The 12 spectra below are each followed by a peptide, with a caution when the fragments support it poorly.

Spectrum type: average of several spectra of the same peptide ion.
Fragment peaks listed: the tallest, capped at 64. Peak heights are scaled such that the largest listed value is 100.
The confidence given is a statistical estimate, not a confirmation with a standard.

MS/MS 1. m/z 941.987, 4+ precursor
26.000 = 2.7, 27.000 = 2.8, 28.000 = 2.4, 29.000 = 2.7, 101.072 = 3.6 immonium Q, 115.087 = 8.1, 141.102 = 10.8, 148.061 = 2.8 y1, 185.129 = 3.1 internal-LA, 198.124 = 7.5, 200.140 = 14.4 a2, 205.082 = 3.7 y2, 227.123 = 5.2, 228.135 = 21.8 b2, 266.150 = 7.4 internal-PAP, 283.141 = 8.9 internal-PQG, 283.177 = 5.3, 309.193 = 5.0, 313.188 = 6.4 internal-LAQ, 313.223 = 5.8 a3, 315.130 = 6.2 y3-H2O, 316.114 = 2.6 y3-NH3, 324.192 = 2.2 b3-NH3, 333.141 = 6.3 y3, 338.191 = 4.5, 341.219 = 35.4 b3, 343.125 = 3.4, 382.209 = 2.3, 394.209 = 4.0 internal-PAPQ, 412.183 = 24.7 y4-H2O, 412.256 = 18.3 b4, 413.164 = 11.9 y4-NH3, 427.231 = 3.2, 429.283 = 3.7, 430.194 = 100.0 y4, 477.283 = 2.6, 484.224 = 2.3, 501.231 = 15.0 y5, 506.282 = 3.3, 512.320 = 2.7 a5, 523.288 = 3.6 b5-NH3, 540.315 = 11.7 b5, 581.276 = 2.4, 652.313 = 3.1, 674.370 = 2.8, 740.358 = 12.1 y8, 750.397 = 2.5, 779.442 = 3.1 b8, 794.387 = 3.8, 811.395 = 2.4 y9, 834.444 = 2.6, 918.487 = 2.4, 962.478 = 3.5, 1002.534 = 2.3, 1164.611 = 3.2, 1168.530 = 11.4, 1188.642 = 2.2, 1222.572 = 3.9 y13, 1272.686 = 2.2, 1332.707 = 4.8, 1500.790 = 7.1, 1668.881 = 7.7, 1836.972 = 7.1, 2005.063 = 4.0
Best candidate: NLLAQPAAGTTEAKPAPAPAPAPAPAPAPQADAPAAAPQGE
Match confidence: 0.90
Bonds covered: 13 of 40
Order not fixed by the main ion series: N1-L2, P6-A8, G9-A28, P29-D32, P34-A36

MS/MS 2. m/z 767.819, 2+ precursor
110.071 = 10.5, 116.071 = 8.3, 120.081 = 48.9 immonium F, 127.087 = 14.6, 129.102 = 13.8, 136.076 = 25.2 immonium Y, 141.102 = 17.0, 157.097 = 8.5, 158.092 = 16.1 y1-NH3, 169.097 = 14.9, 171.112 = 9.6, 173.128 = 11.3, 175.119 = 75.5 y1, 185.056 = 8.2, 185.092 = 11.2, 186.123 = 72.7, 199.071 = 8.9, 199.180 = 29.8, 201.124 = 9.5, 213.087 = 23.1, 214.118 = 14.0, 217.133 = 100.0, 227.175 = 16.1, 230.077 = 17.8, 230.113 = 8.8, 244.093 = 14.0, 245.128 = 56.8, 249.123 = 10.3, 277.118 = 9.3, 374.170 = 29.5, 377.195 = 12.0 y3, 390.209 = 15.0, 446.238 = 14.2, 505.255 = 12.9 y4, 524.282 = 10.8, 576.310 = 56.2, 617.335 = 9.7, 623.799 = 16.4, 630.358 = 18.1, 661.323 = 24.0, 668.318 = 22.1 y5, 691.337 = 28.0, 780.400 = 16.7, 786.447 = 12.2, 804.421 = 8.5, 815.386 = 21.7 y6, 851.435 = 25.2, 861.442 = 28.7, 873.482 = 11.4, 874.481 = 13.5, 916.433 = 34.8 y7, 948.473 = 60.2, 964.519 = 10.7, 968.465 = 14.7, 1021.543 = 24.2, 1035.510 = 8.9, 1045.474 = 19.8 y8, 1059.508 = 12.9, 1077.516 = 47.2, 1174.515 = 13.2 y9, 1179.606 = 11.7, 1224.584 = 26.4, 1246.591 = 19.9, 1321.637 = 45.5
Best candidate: MN[Deamidated]NEETFYQAMR
Match confidence: 0.85
Other candidates: MNN[Deamidated]EETFYQAMR - 0.10
Positional isomers that this scan does not fully resolve.
Bonds covered: 8 of 11
Protein's organism: Escherichia coli
Order not fixed by the main ion series: M1-N3, A10-M11

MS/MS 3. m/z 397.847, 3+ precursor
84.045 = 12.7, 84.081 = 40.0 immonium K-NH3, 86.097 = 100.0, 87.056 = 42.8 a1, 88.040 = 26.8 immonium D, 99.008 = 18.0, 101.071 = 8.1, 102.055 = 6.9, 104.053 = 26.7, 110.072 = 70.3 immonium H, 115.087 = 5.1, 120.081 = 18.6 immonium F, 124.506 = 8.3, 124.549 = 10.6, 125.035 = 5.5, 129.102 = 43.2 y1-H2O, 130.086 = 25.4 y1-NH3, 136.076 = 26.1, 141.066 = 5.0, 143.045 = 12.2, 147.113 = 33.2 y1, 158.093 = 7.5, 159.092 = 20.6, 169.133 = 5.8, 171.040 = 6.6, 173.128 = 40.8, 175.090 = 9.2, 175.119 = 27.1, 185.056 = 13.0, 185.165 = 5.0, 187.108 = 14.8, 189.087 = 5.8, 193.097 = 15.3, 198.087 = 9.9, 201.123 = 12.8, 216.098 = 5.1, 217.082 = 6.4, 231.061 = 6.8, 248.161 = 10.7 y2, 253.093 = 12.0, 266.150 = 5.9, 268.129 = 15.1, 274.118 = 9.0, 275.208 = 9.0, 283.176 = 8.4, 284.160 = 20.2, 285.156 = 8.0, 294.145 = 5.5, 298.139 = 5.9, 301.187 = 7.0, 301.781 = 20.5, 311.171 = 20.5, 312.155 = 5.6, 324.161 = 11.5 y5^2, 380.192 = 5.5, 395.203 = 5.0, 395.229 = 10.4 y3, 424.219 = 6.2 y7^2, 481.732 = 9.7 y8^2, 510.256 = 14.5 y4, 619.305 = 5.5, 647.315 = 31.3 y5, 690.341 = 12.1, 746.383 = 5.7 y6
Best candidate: NN[Deamidated]DTVHDFTK
Match confidence: 0.70
Other candidates: N[Deamidated]NDTVHDFTK - 0.30
Positional isomers that this scan does not fully resolve.
Protein's organism: Escherichia coli

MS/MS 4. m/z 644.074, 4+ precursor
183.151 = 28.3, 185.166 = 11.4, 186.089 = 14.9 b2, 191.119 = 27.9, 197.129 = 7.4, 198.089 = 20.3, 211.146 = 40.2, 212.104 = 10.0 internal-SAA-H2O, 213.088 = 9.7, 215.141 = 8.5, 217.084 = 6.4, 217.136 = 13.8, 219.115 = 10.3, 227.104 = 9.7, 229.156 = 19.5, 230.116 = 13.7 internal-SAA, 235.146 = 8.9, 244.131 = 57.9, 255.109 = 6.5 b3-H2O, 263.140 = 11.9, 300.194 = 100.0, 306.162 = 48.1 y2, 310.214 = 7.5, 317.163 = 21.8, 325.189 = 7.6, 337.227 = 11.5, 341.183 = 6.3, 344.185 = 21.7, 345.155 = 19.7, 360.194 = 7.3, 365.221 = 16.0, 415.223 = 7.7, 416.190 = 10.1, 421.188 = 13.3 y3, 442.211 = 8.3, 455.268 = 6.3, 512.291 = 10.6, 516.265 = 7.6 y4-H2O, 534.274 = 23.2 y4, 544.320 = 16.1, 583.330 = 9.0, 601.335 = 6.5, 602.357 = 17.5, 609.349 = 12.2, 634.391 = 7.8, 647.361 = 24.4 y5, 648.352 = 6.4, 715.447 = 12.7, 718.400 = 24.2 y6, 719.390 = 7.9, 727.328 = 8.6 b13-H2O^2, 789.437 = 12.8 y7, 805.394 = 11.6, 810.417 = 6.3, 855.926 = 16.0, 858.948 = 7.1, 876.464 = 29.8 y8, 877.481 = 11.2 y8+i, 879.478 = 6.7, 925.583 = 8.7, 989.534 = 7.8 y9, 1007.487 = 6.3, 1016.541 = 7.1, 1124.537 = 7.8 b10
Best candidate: NASLFNKGYEMSELLSAALLDMR
Match confidence: 0.90
Bonds covered: 10 of 22
Protein's organism: Escherichia coli
Order not fixed by the main ion series: N1-A2, S3-E10, M11-L14, M22-R23

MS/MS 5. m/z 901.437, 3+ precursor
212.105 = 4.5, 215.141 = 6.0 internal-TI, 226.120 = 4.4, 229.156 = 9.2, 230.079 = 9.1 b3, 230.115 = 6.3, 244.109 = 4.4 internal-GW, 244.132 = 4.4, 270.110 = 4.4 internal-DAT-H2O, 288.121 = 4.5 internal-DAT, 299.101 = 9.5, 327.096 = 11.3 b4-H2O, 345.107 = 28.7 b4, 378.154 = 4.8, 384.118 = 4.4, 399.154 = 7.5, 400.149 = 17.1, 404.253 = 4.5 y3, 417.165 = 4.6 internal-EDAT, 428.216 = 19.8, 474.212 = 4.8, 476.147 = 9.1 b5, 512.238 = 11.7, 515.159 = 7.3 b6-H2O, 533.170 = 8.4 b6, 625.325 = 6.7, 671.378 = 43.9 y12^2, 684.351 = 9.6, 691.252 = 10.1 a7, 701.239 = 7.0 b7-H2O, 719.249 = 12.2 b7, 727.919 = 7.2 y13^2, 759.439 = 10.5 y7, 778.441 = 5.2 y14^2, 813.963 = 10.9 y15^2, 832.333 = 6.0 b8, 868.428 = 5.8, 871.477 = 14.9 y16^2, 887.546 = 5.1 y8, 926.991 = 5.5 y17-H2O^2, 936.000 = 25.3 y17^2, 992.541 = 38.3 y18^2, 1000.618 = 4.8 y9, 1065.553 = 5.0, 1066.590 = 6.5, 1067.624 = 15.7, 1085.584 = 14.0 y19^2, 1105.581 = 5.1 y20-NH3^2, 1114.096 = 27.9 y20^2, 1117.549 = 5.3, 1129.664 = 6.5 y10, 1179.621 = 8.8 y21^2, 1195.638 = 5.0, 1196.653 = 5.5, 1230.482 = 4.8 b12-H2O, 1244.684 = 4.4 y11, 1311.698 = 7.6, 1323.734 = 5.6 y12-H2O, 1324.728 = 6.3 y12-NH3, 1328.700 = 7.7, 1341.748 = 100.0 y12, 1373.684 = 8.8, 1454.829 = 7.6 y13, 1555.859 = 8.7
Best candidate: N[Deamidated]GGDMGWLEDATIPDELKNAGLKEK
Match confidence: 0.99
Bonds covered: 17 of 24
Protein's organism: Escherichia coli
Order not fixed by the main ion series: N1-G3, N19-L22, K23-K25

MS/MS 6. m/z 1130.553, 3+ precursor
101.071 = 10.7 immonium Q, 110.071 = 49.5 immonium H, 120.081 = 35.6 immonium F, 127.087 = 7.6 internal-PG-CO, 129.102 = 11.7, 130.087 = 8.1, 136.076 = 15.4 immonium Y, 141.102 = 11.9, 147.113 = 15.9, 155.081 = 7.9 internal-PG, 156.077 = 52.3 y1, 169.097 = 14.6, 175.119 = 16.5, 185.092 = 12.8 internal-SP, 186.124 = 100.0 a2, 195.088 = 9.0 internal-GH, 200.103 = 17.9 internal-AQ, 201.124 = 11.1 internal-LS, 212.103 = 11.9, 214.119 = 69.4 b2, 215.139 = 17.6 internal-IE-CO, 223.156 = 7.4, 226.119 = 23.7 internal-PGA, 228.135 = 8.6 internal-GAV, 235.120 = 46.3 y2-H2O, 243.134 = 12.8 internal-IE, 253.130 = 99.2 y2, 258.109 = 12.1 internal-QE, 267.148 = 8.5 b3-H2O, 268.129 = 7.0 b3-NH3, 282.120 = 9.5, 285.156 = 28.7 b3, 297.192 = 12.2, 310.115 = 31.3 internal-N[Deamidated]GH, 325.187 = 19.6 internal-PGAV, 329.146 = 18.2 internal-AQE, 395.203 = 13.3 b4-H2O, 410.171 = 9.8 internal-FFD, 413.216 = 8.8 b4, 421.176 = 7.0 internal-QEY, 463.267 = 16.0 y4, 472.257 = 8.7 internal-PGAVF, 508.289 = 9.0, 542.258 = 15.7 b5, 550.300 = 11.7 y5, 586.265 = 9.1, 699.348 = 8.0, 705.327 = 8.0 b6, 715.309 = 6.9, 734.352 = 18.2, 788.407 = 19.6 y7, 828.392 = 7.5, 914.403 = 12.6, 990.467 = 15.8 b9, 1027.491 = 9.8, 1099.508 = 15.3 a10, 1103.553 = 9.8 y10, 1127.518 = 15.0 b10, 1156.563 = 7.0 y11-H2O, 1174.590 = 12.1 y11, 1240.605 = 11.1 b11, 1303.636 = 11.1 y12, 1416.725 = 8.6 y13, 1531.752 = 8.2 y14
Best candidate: NVAQEYLN[Deamidated]GHIPGAVFFDIEALSDHTSPLPH
Match confidence: 0.99
Bonds covered: 18 of 30
Protein's organism: Escherichia coli
Order not fixed by the main ion series: N1-V2, L7-G9, P12-F17, L22-D24, H25-T26, P28-L29

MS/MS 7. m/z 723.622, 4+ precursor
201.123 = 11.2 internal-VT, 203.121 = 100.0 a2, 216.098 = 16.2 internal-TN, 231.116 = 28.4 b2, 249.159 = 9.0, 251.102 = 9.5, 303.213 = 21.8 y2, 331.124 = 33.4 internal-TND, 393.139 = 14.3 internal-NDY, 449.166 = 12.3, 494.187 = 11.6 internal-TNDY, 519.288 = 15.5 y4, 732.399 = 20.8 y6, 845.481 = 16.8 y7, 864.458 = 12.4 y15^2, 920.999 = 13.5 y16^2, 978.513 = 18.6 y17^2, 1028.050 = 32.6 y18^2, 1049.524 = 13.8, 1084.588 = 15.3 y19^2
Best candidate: MVTNDYIVDIANRDGQLQLNVTDRK
Match confidence: 0.90
Bonds covered: 10 of 24
Protein's organism: Escherichia coli
Order not fixed by the main ion series: M1-V2, T3-Y6, A11-Q18, N20-V21, T22-D23, R24-K25

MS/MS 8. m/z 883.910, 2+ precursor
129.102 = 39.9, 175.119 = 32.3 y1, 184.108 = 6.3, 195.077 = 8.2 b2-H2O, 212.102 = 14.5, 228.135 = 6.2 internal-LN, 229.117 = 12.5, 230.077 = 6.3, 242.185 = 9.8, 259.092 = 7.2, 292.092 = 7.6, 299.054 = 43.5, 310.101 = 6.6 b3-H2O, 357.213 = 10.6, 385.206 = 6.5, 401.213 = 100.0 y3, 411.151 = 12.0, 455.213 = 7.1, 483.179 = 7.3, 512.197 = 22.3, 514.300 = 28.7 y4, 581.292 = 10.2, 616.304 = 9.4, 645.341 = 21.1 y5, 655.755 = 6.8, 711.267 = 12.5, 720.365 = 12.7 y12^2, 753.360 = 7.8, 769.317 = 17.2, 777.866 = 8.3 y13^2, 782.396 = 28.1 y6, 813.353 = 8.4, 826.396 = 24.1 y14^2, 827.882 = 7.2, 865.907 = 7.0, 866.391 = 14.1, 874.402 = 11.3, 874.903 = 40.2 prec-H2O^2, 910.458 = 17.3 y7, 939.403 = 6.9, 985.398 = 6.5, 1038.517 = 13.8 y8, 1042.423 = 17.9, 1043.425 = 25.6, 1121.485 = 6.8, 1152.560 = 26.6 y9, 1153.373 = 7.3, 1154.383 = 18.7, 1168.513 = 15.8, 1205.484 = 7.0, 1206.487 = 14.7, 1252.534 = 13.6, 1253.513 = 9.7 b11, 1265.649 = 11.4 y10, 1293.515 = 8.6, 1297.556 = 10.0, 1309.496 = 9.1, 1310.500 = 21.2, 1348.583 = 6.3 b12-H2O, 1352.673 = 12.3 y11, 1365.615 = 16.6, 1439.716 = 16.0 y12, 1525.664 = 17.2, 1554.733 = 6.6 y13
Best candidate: N[Deamidated]PDSSLNQQHMLPER
Match confidence: 0.99
Bonds covered: 13 of 14
Protein's organism: Escherichia coli
Order not fixed by the main ion series: P13-E14

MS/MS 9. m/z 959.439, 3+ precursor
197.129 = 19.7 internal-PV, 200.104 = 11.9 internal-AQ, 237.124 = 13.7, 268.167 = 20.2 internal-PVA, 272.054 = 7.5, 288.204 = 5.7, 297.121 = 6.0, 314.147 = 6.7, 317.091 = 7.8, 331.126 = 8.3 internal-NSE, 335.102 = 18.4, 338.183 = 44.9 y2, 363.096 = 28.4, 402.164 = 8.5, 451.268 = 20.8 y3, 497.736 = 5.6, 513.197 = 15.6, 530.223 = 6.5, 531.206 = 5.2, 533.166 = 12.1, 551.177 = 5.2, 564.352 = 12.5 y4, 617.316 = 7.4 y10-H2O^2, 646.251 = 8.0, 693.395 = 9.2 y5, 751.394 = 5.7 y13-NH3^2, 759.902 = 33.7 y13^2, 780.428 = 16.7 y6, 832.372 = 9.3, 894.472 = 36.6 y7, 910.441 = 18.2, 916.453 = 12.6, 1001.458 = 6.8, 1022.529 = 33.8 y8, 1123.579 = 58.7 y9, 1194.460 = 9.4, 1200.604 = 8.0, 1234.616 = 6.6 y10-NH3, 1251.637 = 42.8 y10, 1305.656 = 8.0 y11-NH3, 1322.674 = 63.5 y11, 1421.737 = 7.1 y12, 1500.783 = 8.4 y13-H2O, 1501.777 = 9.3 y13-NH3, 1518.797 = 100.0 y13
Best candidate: MSVS[Phospho]TLESEN[Deamidated]AQPVAQTQNSELIYR
Match confidence: 0.40
Other candidates: MS[Phospho]VSTLESEN[Deamidated]AQPVAQTQNSELIYR - 0.30; MSVST[Phospho]LESEN[Deamidated]AQPVAQTQNSELIYR - 0.20; MSVSTLES[Phospho]EN[Deamidated]AQPVAQTQNSELIYR - 0.10
Positional isomers that this scan does not fully resolve.
Protein's organism: Escherichia coli

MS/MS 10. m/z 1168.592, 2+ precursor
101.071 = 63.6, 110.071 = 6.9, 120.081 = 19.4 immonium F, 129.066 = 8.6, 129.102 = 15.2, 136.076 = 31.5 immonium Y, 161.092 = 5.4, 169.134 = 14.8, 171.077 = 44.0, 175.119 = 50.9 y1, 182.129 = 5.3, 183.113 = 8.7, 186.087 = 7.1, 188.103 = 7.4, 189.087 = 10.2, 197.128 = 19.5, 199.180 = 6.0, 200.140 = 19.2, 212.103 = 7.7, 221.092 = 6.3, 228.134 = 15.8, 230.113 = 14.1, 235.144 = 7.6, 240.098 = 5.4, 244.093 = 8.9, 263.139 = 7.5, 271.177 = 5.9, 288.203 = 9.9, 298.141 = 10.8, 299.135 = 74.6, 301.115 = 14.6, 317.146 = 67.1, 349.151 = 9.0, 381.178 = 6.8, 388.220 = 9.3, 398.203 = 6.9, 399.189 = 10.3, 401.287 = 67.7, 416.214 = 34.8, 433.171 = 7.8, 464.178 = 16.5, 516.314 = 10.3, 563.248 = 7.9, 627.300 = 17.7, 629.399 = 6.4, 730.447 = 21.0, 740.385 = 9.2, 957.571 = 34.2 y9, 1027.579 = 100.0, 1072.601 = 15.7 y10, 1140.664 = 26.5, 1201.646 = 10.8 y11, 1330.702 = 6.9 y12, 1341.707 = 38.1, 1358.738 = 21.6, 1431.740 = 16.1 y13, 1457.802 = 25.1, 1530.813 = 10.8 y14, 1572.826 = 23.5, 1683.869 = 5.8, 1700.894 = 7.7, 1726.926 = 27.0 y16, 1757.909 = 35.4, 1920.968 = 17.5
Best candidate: NGFAGYPVVTEEN[Deamidated]ELVGIITGR
Match confidence: 0.90
Bonds covered: 8 of 21
Protein's organism: Escherichia coli
Order not fixed by the main ion series: N1-Y6, P7-V8, E14-G21

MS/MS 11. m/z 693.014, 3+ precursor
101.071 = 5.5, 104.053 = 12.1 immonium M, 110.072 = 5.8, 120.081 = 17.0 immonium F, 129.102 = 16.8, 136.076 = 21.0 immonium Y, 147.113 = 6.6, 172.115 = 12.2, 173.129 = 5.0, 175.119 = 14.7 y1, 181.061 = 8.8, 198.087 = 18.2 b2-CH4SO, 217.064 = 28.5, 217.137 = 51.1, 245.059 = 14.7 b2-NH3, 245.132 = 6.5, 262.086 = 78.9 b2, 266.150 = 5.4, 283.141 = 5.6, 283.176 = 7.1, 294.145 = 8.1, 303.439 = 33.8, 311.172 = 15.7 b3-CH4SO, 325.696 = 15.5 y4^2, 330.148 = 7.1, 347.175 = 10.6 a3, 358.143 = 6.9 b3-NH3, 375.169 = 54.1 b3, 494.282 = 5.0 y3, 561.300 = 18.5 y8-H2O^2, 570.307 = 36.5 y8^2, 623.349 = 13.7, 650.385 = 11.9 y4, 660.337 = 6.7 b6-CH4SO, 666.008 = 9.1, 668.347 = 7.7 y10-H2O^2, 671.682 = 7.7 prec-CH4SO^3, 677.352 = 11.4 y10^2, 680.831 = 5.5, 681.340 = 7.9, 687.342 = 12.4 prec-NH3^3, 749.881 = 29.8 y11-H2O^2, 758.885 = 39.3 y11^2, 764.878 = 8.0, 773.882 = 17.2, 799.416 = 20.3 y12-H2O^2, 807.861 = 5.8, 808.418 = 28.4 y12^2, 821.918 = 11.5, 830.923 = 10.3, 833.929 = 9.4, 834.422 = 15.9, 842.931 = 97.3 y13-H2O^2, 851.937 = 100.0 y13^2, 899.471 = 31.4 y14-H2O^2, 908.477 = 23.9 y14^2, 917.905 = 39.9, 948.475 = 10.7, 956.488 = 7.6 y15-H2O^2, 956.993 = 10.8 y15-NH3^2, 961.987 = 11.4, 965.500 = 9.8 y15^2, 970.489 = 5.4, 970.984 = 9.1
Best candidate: M[Oxidation]NISVYVDNLFDRRYR
Match confidence: 0.99
Bonds covered: 10 of 15
Order not fixed by the main ion series: V7-D8, N9-D12, R14-Y15

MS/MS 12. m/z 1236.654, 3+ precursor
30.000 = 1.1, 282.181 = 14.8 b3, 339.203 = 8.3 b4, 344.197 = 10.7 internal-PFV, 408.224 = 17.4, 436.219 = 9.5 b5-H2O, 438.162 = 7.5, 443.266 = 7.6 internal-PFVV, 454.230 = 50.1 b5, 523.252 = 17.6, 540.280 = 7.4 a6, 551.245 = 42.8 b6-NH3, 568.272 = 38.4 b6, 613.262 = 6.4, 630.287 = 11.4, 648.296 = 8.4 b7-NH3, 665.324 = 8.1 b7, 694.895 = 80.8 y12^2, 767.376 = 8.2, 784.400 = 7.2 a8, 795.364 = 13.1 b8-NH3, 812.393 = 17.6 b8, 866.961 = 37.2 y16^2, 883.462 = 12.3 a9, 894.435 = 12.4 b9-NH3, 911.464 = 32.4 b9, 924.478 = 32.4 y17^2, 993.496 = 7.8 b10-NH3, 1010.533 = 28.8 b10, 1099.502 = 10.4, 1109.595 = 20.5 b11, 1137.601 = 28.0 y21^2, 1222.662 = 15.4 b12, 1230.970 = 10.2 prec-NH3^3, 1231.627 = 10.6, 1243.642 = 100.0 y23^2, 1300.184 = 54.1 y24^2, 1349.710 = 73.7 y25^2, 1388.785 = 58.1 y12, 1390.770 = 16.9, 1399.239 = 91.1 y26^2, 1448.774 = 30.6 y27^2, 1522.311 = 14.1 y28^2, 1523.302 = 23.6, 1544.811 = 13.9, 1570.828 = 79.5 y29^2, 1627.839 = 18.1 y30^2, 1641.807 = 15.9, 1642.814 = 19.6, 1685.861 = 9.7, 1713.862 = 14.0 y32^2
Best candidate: PAIGDNPFVVVLPDVVIDDASADPLRYNLAAMIAR
Match confidence: 0.90
Bonds covered: 14 of 34
Protein's organism: Escherichia coli
Order not fixed by the main ion series: P1-I3, P13-D14, V15-D18, A20-D23, P24-R35

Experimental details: The sample was prepared from Escherichia coli. Fragmentation = HCD.